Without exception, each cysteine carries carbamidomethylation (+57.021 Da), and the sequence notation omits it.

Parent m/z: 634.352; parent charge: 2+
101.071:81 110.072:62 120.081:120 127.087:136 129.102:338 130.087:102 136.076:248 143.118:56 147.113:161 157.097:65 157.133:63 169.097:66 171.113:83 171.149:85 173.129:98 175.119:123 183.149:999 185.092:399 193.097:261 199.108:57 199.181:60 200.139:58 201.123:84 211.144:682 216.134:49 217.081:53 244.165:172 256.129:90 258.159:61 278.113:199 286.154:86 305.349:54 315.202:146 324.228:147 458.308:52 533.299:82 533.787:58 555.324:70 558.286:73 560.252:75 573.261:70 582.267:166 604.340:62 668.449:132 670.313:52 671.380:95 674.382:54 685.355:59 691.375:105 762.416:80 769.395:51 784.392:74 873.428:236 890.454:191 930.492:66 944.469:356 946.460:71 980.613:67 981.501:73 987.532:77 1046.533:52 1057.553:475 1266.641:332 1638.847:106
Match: PIIASDLGADAPK, very likely, 90%
Modified residues: none
Chemical formula: C56H94N14O19
Bonds covered: 7 of 12
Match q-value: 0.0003
From protein: HMG box domain-containing protein (BJF96_g4266, A0A2J8CP06)
Protein positions: 166-178
Species: Verticillium dahliae
Order taken from the database: P1-I2, S5-L7, G8-D10
Matched peaks: y(1)-18 = 129.102 | y(1)-17 = 130.087 | int(LG-28) = 143.118 | y(1) = 147.113 | int(AP) = 169.097 | int(LG) = 171.113 | a(2) = 183.149 | b(2) = 211.144 | y(2) = 244.165 | y(3) = 315.202 | b(3) = 324.228 | y(6) = 558.286 | y(9) = 873.428 | y(10) = 944.469 | y(11) = 1057.553

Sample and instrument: Derived from Verticillium dahliae JR2. Conditions of this sample: strain: JR2; material: mycelium; medium: simulated xylem medium; time: 2 days; extract: GFP pull-down eluate. enzyme=trypsin. Data acquired on Q Exactive HF. Multiply charged fragments may be listed at their singly charged m/z, since the data were charge-deconvoluted.